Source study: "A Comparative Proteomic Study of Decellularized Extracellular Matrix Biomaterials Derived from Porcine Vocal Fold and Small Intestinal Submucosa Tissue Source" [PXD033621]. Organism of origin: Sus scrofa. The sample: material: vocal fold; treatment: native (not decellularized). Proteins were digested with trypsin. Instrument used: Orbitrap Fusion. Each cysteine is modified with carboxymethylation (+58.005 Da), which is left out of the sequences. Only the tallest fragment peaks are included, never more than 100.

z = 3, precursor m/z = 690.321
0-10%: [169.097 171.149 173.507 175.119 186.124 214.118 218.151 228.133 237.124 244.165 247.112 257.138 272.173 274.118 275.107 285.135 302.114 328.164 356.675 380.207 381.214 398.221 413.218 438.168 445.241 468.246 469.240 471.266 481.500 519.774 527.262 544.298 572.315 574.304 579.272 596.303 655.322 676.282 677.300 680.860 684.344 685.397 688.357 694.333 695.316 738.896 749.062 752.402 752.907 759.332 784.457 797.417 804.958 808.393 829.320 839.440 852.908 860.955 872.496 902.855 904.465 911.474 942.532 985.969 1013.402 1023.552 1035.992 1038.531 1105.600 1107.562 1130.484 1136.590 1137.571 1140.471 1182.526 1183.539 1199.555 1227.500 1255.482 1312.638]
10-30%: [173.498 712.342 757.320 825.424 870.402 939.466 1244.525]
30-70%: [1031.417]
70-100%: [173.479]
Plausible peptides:
#1 HFIEQGINVCLCQSYAK | high
Calculated mass: 2067.9394 Da
Explained intensity: 49%
Order not shown by the fragments: H1-F2, A16-K17
Peak labels:
| m/z | ion |
|---|---|
| 186.124 | int(NV-CO) |
| 214.118 | int(NV) |
| 218.151 | y2 |
| 228.133 | int(IN) |
| 257.138 | a2 |
| 285.135 | b2 |
| 328.164 | b5++ |
| 356.675 | b6++ |
| 380.207 | b3-H2O |
| 381.214 | y3 |
| 398.221 | b3 |
| 413.218 | b7++ |
| 468.246 | y4 |
| 519.774 | b9++ |
| 527.262 | b4 |
| 579.272 | y5-NH3 |
| 596.303 | y5 |
| 655.322 | b5 |
| 684.344 | a6 |
| 694.333 | b6-H2O |
| 695.316 | b6-NH3 |
| 712.342 | b6 |
| 757.320 | y6 |
| 808.393 | b7-NH3 |
| 825.424 | b7 |
| 870.402 | y7 |
| 911.474 | a8 |
| 939.466 | b8 |
| 1013.402 | y8-H2O |
| 1031.417 | y8 |
| 1038.531 | b9 |
| 1130.484 | y9 |
| 1182.526 | b10-NH3 |
| 1183.539 | b10-NH3 M+1 |
| 1199.555 | b10 |
| 1227.500 | y10-NH3 |
| 1244.525 | y10 |
| 1312.638 | b11 |
Probably mixed in: CLYASVLTAQPR [z=2] - y1 175.119, y2 272.173, b2 275.107, b3 438.168, y4 471.266, y5 572.315, y6 685.397, y9 942.532, y10 1105.600